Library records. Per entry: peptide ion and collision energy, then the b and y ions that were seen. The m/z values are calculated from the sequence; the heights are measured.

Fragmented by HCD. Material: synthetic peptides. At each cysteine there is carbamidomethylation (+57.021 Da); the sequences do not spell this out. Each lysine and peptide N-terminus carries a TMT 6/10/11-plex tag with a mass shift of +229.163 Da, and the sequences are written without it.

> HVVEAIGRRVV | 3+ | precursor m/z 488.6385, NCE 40
<pre>
118.086/500 y1+
184.118/900 b1++
233.652/1200 b2++
283.187/1300 b3++
347.708/2700 b4++
367.229/10000 b1+
373.256/700 y3+
383.226/1200 b5++
385.753/3401 y7++
450.275/1100 y8++
466.298/7700 b2+
499.809/1400 y9++
546.330/400 b8++
549.343/1200 y10++
565.366/2400 b3+
586.378/400 y5+
694.409/2700 b4+
765.446/1500 b5+
770.500/600 y7+
899.542/600 y8+
998.611/500 y9+
1097.679/500 y10+
</pre>

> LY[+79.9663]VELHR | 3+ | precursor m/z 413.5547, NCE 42
<pre>
156.593/1400 y2++
175.119/6001 y1+
213.135/200 y3++
312.178/3401 y2+
343.254/10000 b1+
425.262/1700 y3+
554.305/1200 y4+
586.284/6099 b2+
653.373/100 y5+
685.352/900 b3+
814.395/300 b4+
</pre>

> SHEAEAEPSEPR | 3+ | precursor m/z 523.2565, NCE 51
<pre>
175.119/4099 y1+
227.634/3899 b2++
272.172/8599 y2+
292.156/6099 b3++
293.153/200 y5++
317.202/4800 b1+
327.674/2500 b4++
392.195/500 b5++
401.214/200 y3+
454.261/10000 b2+
488.246/1500 y4+
583.304/2700 b3+
585.299/2900 y5+
654.341/1000 b4+
714.342/100 y6+
783.383/600 b5+
785.379/400 y7+
</pre>

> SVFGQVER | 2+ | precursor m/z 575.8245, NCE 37
<pre>
175.119/10000 y1+
304.162/400 y2+
317.202/2000 b1+
416.271/2000 b2+
563.339/2200 b3+
588.310/700 y5+
620.361/2300 b4+
735.378/1801 y6+
748.419/7002 b5+
834.447/1899 y7+
847.488/1899 b6+
976.530/3201 b7+
</pre>

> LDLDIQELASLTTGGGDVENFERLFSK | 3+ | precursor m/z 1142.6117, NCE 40
<pre>
343.254/1100 b1+
376.276/700 y1+
440.284/600 y5++
458.281/4600 b2+
463.308/1000 y2+
571.365/900 b3+
578.340/200 y7++
610.376/900 y3+
635.361/700 y8++
686.392/10000 b4+
699.883/100 y9++
723.460/900 y4+
749.417/1899 y10++
799.476/2900 b5+
863.952/100 y13++
879.561/500 y5+
892.462/300 y14++
927.535/2200 b6+
942.986/300 y15++
993.510/500 y16++
1008.604/100 y6+
1050.052/200 y17++
1056.578/3799 b7+
1093.568/400 y18++
1129.087/300 y19++
1155.672/200 y7+
1169.661/1200 b8+
1185.629/200 y20++
1240.699/900 b9+
1250.150/100 y21++
1269.715/500 y8+
1327.731/300 b10+
1370.721/100 y23++
1398.758/200 y9+
1497.826/500 y10+
1726.896/100 y13+
1783.918/300 y14+
1884.965/200 y15+
1986.013/100 y16+
</pre>